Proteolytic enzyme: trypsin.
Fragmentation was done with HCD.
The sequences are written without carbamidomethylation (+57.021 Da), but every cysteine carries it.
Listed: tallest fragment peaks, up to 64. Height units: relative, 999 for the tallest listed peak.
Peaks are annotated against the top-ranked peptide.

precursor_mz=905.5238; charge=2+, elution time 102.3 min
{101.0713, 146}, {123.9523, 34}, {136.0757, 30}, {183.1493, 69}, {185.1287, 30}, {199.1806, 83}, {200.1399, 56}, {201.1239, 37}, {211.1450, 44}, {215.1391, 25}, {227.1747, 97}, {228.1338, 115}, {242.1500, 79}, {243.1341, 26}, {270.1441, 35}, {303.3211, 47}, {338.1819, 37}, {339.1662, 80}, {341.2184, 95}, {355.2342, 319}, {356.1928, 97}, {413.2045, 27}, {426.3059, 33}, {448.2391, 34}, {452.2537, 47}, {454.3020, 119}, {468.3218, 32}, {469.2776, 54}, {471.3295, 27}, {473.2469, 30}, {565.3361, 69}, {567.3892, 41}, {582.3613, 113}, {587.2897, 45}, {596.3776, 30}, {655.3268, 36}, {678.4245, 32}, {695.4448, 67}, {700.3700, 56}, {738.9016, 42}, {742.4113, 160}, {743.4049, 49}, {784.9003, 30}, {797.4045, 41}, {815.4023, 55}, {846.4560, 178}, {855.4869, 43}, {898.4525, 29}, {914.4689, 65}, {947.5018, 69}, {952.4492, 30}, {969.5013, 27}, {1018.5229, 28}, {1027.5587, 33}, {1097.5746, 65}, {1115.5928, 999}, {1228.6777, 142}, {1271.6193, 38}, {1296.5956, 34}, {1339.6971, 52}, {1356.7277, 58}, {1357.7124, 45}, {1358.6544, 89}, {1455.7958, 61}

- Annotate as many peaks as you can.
  m/z 101.07: Q immonium
m/z 183.15: internal IP-CO
m/z 199.18: a2
m/z 200.14: y2-H2O
m/z 201.12: y2-NH3
m/z 211.15: internal IP
m/z 215.14: internal LE-CO
m/z 227.17: b2
m/z 228.13: internal QV
m/z 242.15: internal LQ
m/z 243.13: internal LE
m/z 270.14: internal PAT
m/z 341.22: internal LQV
m/z 355.23: b3
m/z 356.19: internal QVQ
m/z 426.31: a4
m/z 448.24: y4
m/z 454.30: b4
m/z 469.28: internal LQVQ
m/z 565.34: b5-NH3
m/z 582.36: b5
m/z 678.42: b6-NH3
m/z 695.44: b6
m/z 846.46: y8
m/z 947.50: y9
m/z 1097.57: y11-H2O
m/z 1115.59: y11
m/z 1228.68: y12
m/z 1339.70: y13-NH3
m/z 1356.73: y13
m/z 1455.80: y14

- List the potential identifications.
  LLQVQIPATPTSLETAK, probability 0.99